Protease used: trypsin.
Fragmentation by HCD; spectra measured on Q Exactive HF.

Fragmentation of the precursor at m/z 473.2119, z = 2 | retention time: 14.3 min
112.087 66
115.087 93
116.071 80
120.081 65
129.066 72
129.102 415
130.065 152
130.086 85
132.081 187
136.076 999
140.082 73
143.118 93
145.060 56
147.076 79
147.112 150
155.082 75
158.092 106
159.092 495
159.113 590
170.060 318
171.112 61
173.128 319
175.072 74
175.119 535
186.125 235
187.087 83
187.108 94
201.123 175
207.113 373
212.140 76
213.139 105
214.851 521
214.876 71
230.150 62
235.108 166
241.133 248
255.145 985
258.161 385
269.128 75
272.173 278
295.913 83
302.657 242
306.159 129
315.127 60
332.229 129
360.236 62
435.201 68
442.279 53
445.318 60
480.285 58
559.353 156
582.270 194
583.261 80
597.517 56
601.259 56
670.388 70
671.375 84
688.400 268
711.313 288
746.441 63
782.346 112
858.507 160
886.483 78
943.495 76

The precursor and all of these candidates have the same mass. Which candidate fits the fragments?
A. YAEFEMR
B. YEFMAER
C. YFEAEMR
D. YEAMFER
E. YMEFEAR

Option A, YAEFEMR. Matches (b and y ions) = 7 for A, 2 for B, 4 for C, 3 for D and 2 for E.

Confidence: 0.99
Labelled peaks: 112.087 (R-NH3 immonium), 120.081 (F immonium), 136.076 (Y immonium), 158.092 (y1-NH3), 175.119 (y1), 207.113 (a2), 235.108 (b2), 306.159 (y2), 435.201 (y3), 582.270 (y4), 711.313 (y5), 782.346 (y6)